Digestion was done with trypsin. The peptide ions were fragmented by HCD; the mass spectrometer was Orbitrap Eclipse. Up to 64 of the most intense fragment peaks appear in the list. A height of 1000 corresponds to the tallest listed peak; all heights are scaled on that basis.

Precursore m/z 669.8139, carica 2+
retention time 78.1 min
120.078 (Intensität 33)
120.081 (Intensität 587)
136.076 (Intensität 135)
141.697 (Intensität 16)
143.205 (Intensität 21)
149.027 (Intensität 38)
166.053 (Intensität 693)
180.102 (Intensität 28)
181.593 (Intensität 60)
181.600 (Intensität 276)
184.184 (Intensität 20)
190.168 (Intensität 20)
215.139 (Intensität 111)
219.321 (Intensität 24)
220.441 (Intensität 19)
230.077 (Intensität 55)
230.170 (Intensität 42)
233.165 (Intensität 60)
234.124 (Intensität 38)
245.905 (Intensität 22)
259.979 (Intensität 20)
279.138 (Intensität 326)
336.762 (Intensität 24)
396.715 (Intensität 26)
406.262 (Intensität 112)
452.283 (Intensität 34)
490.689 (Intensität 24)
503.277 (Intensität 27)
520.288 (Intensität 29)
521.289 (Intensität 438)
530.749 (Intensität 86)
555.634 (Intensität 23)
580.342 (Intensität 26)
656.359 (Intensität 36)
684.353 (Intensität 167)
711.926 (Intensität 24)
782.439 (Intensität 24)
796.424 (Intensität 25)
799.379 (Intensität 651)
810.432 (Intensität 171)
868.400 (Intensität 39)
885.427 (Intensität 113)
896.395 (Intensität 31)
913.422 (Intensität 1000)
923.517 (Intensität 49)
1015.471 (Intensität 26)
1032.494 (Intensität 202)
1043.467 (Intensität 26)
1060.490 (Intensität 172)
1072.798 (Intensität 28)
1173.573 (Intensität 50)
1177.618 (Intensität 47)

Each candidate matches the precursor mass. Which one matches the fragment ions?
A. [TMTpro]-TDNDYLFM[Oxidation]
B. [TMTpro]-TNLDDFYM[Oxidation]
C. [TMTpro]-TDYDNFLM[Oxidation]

Choice C ([TMTpro]-TDYDNFLM[Oxidation]). Match counts for b and y ions: 5 for A, 4 for B and 9 for C.

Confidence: very strong, 99%
Peaks accounted for: Imm-F (120.081); Imm-Y (136.076); y1 (166.053); y2-CH4SO (215.139); internal DN (230.077); y2 (279.138); b1 (406.262); b2-H2O (503.277); b2 (521.289); a3 (656.359); b3 (684.353); b4 (799.379); a5 (885.427); b5-NH3 (896.395); b5 (913.422); a6 (1032.494); b6-NH3 (1043.467); b6 (1060.490); b7 (1173.573)